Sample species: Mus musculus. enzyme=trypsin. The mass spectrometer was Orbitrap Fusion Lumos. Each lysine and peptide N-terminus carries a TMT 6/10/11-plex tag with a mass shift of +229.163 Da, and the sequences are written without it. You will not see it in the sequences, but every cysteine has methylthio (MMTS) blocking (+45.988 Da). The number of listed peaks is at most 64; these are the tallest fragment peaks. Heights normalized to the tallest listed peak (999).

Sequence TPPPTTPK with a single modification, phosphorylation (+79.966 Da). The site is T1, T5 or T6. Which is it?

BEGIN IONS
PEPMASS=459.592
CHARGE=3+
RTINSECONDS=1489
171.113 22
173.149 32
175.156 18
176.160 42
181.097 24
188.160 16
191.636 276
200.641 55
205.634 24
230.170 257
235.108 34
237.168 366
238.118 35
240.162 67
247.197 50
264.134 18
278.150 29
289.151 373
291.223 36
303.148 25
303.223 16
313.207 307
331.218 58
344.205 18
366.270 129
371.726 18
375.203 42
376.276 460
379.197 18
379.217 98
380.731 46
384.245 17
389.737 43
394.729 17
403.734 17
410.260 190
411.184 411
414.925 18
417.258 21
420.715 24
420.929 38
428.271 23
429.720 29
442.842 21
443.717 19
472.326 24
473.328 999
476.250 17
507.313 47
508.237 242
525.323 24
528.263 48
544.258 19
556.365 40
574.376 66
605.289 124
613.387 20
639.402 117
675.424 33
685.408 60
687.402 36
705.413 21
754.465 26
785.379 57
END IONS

Localized to T1: T(ph)PPPTTPK. b1 at 411.184, b2 at 508.237 and b3 at 605.289 will fit T1 but will not fit T5. ion(s): b1 at 411.184, b2 at 508.237 and b3 at 605.289 | fits: T1 | does not fit: T6.

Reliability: 99%
Explained peaks:
230.17 → whole tag
237.17 → y2++
376.28 → y1
410.26 → b2-H3PO4
411.18 → b1
473.33 → y2
507.31 → b3-H3PO4
508.24 → b2
556.37 → y3-H2O
574.38 → y3
605.29 → b3
675.42 → y4
705.41 → b5-H3PO4
754.47 → y5-H2O
785.38 → b5-H2O